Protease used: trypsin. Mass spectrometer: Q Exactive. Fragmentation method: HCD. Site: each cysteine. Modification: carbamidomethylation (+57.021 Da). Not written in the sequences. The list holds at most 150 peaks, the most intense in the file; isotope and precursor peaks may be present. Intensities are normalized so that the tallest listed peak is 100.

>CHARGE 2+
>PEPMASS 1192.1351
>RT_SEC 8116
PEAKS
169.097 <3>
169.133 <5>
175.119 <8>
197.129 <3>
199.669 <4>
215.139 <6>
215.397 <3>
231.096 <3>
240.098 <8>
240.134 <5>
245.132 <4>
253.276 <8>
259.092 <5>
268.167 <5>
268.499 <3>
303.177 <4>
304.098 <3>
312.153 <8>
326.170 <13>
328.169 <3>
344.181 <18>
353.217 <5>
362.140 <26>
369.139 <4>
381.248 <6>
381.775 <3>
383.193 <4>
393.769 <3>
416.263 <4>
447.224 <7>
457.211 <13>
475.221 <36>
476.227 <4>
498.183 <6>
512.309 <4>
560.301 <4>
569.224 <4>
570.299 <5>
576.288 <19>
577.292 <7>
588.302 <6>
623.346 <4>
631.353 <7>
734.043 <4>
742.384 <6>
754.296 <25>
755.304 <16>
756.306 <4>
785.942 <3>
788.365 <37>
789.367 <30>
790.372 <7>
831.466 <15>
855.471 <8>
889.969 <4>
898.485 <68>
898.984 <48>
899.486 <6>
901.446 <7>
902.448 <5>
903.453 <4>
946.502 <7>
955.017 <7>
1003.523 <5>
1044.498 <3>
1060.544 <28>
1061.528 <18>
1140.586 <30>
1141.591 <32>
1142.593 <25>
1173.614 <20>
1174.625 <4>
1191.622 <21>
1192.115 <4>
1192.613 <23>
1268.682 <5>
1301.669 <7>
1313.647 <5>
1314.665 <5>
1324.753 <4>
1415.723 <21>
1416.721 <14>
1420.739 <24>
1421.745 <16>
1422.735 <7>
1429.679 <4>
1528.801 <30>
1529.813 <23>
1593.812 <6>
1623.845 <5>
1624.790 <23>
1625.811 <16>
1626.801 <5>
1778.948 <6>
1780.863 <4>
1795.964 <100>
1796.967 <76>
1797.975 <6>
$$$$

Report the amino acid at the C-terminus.
The residue is arginine (R).

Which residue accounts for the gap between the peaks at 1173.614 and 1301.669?
Measured gap 128.055 versus residue mass 128.059: a match to glutamine (Q).

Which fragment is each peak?
ion	m/z
y17	1795.964
y17 iso1	1796.967
y17^2	898.485
y17^2 iso1	898.984
b4	475.221
y14	1528.801
y10	1060.544
internal TEM	362.140
b14-NH3	1420.739
y14 iso1	1529.813
y13	1415.723
y11	1173.614
b3	344.181
b14-NH3 iso1	1421.745
y7	831.466
y13 iso1	1416.721
b3-H2O	326.170
b4-H2O	457.211
b8	855.471
y1	175.119
y12	1301.669
y8	946.502
y18^2	955.017
y5	631.353
a4	447.224
internal LPGI	381.248
b7	742.384
b5	588.302
y17 iso2	1797.975
y17^2 iso2	899.486
y17-NH3	1778.948
b2	215.139
y9	1003.523
b5-H2O	570.299
internal LPG	268.167
internal ML	245.132
internal PGILNQ	623.346
y11 iso1	1174.625
y17-NH3^2	889.969
y2	303.177
y3	416.263
b4 iso1	476.227
internal TE	231.096
b2-H2O	197.129

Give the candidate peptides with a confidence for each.
ITEMLPGILNQLGGDSLTNLQR (0.99)

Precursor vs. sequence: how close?
The theoretical m/z is 1192.1361, which gives an error of -0.9 ppm.

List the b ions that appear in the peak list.
b2, b3, b4, b5, b7 and b8.

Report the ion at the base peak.
m/z 1795.964 is due to y17, that is, the last 17 residues (PGILNQLGGDSLTNLQR), charge 1+.

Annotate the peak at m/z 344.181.
What appears at m/z 344.181 is b3, namely the first 3 residues (ITE), charge 1+.